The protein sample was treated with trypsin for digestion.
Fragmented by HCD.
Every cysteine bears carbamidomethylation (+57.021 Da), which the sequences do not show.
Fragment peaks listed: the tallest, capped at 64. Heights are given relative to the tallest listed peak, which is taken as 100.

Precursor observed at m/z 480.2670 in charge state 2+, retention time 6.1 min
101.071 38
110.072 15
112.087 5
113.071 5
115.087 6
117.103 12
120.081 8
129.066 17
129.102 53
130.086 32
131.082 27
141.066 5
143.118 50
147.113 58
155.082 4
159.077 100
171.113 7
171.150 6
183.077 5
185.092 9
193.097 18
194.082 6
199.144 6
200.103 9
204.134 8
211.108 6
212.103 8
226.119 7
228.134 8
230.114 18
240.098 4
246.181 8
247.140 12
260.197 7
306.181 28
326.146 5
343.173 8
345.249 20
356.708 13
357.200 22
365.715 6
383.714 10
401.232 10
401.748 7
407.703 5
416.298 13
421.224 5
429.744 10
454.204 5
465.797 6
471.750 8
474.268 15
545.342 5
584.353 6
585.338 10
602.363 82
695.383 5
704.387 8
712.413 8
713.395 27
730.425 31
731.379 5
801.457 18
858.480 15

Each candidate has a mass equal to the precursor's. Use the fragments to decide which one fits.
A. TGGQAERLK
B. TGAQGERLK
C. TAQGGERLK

TGAQGERLK, option B. The b and y ion matches total 9 for A, 13 for B and 7 for C.

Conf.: 0.99
Ion assignments:
mz,ion
101.071,immonium Q
112.087,immonium R-NH3
129.066,internal GA
129.102,y1-H2O
130.086,y1-NH3
131.082,a2
141.066,b2-H2O
147.113,y1
159.077,b2
200.103,internal AQ
212.103,b3-H2O
230.114,b3
260.197,y2
343.173,internal GER
356.708,y6-H2O^2+
357.200,y6-NH3^2+
365.715,y6^2+
401.232,y7^2+
416.298,y3
429.744,y8^2+
471.750,precursor-NH3^2+
545.342,y4
584.353,y5-H2O
585.338,y5-NH3
602.363,y5
712.413,y6-H2O
713.395,y6-NH3
730.425,y6
801.457,y7
858.480,y8